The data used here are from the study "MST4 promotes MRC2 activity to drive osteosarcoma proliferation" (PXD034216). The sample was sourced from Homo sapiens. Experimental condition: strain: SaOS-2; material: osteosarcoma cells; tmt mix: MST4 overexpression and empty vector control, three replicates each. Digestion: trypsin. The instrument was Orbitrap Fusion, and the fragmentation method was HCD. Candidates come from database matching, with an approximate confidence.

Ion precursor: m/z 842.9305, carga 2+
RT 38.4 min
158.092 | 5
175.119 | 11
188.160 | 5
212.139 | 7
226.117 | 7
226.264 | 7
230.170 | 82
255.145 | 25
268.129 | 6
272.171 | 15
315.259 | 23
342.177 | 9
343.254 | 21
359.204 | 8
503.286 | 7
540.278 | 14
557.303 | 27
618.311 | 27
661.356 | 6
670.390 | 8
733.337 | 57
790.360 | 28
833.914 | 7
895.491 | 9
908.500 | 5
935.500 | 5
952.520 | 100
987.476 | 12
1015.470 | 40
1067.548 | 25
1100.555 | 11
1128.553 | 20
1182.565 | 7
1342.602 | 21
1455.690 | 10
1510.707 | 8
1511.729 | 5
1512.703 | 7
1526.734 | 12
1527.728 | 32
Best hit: (tmt)-LC(cam)DDGPQLPTSPR
Certainty: confident, 99%
Competing matches: none close
Molecular formula: C68[13C]4H118N19[15N]O24S
Precursor mass error: +0.7 ppm
Explained intensity: 84%
Protein match: Vinexin (SORBS3, O60504)
Observed mass: 1683.846 Da
Order taken from the database: P6-Q7, P9-T10
Fragment assignments:
158.09: y1-NH3
175.12: y1
226.12: int(PQ)
230.17: whole tag
255.15: y2-NH3
272.17: y2
315.26: a1
342.18: y3-NH3
343.25: b1
359.20: y3
503.29: b2
540.28: y5-NH3
557.30: y5
618.31: b3
670.39: y6
733.34: b4
790.36: b5
895.49: y8
935.50: y9-NH3
952.52: y9
987.48: a7
1015.47: b7
1067.55: y10
1100.56: a8
1128.55: b8
1182.57: y11
1342.60: y12